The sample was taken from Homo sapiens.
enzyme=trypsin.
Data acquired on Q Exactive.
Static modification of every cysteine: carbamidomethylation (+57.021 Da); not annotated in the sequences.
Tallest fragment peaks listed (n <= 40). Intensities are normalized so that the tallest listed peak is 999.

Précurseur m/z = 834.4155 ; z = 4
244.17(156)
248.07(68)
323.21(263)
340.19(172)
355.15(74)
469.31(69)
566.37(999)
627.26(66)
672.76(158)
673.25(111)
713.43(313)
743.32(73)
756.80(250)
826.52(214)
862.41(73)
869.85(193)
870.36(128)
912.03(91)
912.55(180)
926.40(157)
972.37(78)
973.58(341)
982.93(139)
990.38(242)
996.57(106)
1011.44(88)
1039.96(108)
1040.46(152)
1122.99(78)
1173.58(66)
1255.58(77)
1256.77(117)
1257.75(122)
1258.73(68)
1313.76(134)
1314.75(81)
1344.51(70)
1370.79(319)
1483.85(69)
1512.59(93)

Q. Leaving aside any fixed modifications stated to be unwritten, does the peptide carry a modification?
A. No, none to report.

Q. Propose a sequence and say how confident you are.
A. SCDKTHTCPPCPAPELLGGPSVFLFPPKPK
Reliability: firm

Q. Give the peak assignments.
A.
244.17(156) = y(2)
248.07(68) = b(2)
323.21(263) = internal PPK
340.19(172) = internal PEL
355.15(74) = internal CPP
469.31(69) = y(4)
566.37(999) = y(5)
627.26(66) = unassigned
672.76(158) = b(11)^2+
673.25(111) = unassigned
713.43(313) = y(6)
743.32(73) = unassigned
756.80(250) = b(13)^2+
826.52(214) = y(7)
862.41(73) = unassigned
869.85(193) = b(15)^2+
870.36(128) = unassigned
912.03(91) = y(17)^2+
912.55(180) = unassigned
926.40(157) = b(16)^2+
972.37(78) = b(8)-18
973.58(341) = y(8)
982.93(139) = b(17)^2+
990.38(242) = b(8)
996.57(106) = unassigned
1011.44(88) = b(18)^2+
1039.96(108) = b(19)^2+
1040.46(152) = b(19)^2+ iso1
1122.99(78) = b(21)-18^2+
1173.58(66) = unassigned
1255.58(77) = unassigned
1256.77(117) = unassigned
1257.75(122) = unassigned
1258.73(68) = unassigned
1313.76(134) = y(12)
1314.75(81) = unassigned
1344.51(70) = b(11)
1370.79(319) = y(13)
1483.85(69) = y(14)
1512.59(93) = b(13)